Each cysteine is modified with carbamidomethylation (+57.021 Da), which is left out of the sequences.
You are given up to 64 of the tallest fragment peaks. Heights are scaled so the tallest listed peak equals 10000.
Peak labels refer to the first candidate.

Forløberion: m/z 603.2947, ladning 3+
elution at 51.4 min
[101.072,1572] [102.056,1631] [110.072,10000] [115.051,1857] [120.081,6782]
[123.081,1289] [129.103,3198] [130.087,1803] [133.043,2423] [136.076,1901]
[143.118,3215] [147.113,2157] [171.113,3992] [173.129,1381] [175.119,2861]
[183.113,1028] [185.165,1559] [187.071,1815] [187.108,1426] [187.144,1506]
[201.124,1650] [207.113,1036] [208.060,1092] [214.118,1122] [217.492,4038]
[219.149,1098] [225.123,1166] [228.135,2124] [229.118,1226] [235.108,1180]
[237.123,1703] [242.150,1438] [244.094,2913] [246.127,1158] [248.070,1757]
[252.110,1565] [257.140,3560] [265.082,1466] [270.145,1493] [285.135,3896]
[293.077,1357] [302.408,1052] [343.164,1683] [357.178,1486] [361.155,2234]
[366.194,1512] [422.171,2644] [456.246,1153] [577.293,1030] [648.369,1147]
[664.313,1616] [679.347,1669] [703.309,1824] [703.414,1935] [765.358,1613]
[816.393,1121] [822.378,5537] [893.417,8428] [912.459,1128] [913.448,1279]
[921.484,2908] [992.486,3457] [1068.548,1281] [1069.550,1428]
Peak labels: 147.113 -> y1; 422.171 -> y3; 664.313 -> y4; 765.358 -> y5; 822.378 -> y6; 893.417 -> y7; 992.486 -> y8; 171.113 -> b2; 228.135 -> b3; 357.178 -> b4; 456.246 -> b5; 703.309 -> b7; 816.393 -> b8; 129.103 -> y1-H2O; 130.087 -> y1-NH3; 143.118 -> a2; 244.094 -> internal GGE; 343.164 -> internal GGEV; 361.155 -> internal SCL; 102.056 -> Imm-E; 133.043 -> Imm-C(cam)
What it could be:
#1 LGGEVSCLVAGTK[GG]CDK: almost certain
Modifications: a diglycine remnant of ubiquitin on K13 | Chemical formula: C73H126N22O27S2 | Mass error: +1.0 ppm | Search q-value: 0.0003 | Protein: Electron transfer flavoprotein subunit alpha, mitochondrial (ETFA, P13804) | Location: 47-62 | Species: Homo sapiens | Measured neutral mass: 1806.862 Da

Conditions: This sample is of Homo sapiens origin. The sample: strain: U2OS; material: cells; treatment: MG132 (proteasome inhibitor); dose: 10 µM; time: 4 h; medium: DMEM with 10% fetal bovine serum; extract: diGly (K-ε-GG) antibody enrichment; fraction: pool P2. Protease: trypsin. The instrument in this experiment was Q Exactive; ions were fragmented by HCD.